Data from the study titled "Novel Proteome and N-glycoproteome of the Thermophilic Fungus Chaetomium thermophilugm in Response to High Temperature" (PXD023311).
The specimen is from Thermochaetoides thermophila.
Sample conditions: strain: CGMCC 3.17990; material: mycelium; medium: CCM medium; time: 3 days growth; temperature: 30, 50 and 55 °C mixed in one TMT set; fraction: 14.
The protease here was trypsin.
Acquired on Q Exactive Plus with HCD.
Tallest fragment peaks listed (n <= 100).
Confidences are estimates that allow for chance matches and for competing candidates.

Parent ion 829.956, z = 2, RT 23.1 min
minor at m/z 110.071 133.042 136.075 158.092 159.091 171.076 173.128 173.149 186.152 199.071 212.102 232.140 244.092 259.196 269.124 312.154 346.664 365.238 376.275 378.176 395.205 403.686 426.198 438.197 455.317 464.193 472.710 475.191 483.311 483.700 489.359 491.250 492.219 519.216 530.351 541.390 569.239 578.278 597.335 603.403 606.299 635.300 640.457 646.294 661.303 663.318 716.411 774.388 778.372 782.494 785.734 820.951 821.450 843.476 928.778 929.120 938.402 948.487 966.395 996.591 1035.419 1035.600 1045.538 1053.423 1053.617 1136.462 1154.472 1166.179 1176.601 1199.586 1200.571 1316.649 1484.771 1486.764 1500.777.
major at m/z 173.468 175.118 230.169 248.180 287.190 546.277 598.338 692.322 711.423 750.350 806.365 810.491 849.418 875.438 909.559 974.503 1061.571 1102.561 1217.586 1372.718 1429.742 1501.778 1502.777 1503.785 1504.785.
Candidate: (+229.16)-GPVDLVVSGPNYGR
Match probability: 99%
PTMs: a TMT 6/10/11-plex tag on the N-terminus
Monoisotopic mass: 1657.8991 Da
Backbone bonds with an ion: 11 of 13
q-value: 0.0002
Protein: Tubulin-tyrosine ligase-like protein (CTHT_0042910, G0SAN5)
Residues: 136-149
Taxon: Chaetomium thermophilum
Residues whose order the peaks leave open: P2-V3, P10-N11
Assigned peaks:
136.08  immonium Y
158.09  y1-NH3
175.12  y1
230.17  intact tag
232.14  y2
259.20  a1
269.12  int. GPN
287.19  b1
312.15  int. PVD
378.18  y3-NH3
395.21  y3
455.32  a3
483.31  b3
492.22  y4-NH3
598.34  b4
606.30  y5
646.29  y6-NH3
663.32  y6
711.42  b5
750.35  y7
782.49  a6
810.49  b6
820.95  parent-H2O^2
821.45  parent-H2O^2 13C
849.42  y8
909.56  b7
948.49  y9
996.59  b8
1035.60  b9-H2O
1053.62  b9
1061.57  y10
1176.60  y11
1372.72  y13